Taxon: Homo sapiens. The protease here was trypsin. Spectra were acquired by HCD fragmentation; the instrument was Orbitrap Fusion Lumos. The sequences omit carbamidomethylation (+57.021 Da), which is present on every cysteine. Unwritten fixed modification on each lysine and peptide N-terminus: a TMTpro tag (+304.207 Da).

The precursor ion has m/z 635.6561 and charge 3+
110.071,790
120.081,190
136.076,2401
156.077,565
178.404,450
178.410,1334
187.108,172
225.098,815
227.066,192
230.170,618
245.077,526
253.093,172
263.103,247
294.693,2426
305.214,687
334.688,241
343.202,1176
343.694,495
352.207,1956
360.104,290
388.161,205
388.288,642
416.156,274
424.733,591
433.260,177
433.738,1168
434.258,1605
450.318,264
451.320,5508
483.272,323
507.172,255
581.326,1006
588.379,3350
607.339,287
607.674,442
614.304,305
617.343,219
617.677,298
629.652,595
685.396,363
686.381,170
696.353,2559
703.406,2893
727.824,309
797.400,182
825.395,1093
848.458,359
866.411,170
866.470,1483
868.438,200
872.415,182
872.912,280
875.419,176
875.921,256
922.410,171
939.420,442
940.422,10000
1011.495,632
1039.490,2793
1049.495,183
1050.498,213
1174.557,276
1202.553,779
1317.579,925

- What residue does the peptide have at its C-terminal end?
  Lysine [K].

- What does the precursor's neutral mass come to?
  In daltons, 1903.946, from (m/z − 1.00728) × 3.

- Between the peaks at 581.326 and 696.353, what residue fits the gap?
  The difference is 115.027, which corresponds to aspartate (D), residue mass 115.027.

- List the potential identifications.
  EFDEDVYN[Deamidated]HK
Probability: 99%
Other candidates: none

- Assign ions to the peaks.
  451.320 is y(1), 588.379 is y(2), 294.693 is y(2)^2+, 703.406 is y(3), 352.207 is y(3)^2+, 866.470 is y(4), 433.738 is y(4)^2+, 483.272 is y(5)^2+, 434.258 is b(1), 581.326 is b(2), 696.353 is b(3), 825.395 is b(4), 940.422 is b(5), 1039.490 is b(6), 1202.553 is b(7), 1317.579 is b(8), 727.824 is b(9)^2+, 685.396 is y(3)-18, 686.381 is y(3)-17, 343.694 is y(3)-17^2+, 848.458 is y(4)-18, 922.410 is b(5)-18, 797.400 is a(4), 1011.495 is a(6), 1174.557 is a(7), 629.652 is precursor-18^3+, 225.098 is internal N[Deamidated]H-28, 227.066 is internal DE-18, 245.077 is internal DE, 253.093 is internal N[Deamidated]H, 263.103 is internal FD, 360.104 is internal DED, 416.156 is internal YN[Deamidated]H, 507.172 is internal FDED, 110.071 is imm(H), 120.081 is imm(F), 136.076 is imm(Y), 305.214 is whole tag